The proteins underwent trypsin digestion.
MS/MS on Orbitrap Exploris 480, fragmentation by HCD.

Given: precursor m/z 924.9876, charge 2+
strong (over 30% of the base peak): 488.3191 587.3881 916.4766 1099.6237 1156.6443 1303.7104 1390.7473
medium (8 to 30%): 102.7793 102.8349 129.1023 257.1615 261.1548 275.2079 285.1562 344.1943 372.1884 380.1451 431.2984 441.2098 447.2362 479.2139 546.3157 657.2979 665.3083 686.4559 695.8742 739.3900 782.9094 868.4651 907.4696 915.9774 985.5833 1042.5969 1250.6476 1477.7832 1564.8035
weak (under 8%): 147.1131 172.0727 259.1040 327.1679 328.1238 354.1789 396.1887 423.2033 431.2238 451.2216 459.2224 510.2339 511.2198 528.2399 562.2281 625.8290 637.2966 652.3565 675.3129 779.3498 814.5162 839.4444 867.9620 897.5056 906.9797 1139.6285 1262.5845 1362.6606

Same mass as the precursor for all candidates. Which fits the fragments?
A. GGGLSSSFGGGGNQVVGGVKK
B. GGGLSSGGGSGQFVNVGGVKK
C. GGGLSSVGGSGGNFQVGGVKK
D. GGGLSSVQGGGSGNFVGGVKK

A, that is, GGGLSSSFGGGGNQVVGGVKK. Number of matched b and y ions: 26 for A, 18 for B, 18 for C and 18 for D.

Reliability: 99%
Peak labels: 1156.6443 -> y13 | 488.3191 -> y5 | 1303.7104 -> y14 | 587.3881 -> y6 | 916.4766 -> parent-NH3 2+ | 1099.6237 -> y12 | 1390.7473 -> y15 | 782.9094 -> y17 2+ | 129.1023 -> y1-H2O | 257.1615 -> a4 | 1477.7832 -> y16 | 915.9774 -> parent-H2O 2+ | 275.2079 -> y2 | 1042.5969 -> y11 | 739.3900 -> y16 2+ | 372.1884 -> b5 | 1564.8035 -> y17 | 686.4559 -> y7 | 985.5833 -> y10 | 695.8742 -> y15 2+ | 344.1943 -> a5 | 431.2984 -> y4 | 285.1562 -> b4 | 441.2098 -> b6-H2O | 868.4651 -> y19 2+ isotope | 675.3129 -> b8-H2O | 354.1789 -> b5-H2O | 652.3565 -> y14 2+ | 867.9620 -> y19 2+ | 147.1131 -> y1 | 839.4444 -> y18 2+ | 1262.5845 -> b15 | 814.5162 -> y8 | 528.2399 -> b7-H2O | 431.2238 -> a6 | 459.2224 -> b6 | 1139.6285 -> y13-NH3 | 172.0727 -> b3